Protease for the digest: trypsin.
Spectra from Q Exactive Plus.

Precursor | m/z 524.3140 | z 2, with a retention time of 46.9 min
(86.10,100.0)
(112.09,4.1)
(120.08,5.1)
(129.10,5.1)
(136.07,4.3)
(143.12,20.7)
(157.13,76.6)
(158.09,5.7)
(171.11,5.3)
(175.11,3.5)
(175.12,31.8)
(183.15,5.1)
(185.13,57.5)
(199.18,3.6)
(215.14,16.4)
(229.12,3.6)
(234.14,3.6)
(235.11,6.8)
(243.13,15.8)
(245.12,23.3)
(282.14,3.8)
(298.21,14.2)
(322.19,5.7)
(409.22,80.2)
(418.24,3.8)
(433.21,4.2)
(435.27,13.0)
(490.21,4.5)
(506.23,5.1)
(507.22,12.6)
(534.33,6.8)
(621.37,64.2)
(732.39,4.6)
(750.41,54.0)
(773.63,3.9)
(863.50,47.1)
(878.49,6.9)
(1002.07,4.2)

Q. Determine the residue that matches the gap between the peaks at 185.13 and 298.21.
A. Taking the difference yields 113.08, in agreement with leucine or isoleucine (L/I), residue mass 113.08.

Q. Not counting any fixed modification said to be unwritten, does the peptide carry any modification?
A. No modification to report.

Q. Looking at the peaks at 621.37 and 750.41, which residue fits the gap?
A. gap=129.04; residue=glutamate (E); residue mass=129.04

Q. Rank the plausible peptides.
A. {"ALLESIVFR": "85%", "ALLESVIFR": "10%"}

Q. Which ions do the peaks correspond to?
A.
m/z 175.12: y1+
m/z 322.19: y2+
m/z 534.33: y4+
m/z 621.37: y5+
m/z 750.41: y6+
m/z 863.50: y7+
m/z 185.13: b2+
m/z 298.21: b3+
m/z 158.09: y1-NH3+
m/z 732.39: y6-H2O+
m/z 157.13: a2+
m/z 215.14: int. LE-CO
m/z 243.13: int. LE
m/z 86.10: imm(L/I)
m/z 112.09: imm(R-NH3)
m/z 120.08: imm(F)

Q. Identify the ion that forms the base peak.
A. The peak at m/z 86.10 is imm(L/I): the immonium ion of leucine or isoleucine.

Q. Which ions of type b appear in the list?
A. b2 and b3.

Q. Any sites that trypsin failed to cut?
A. Zero missed sites.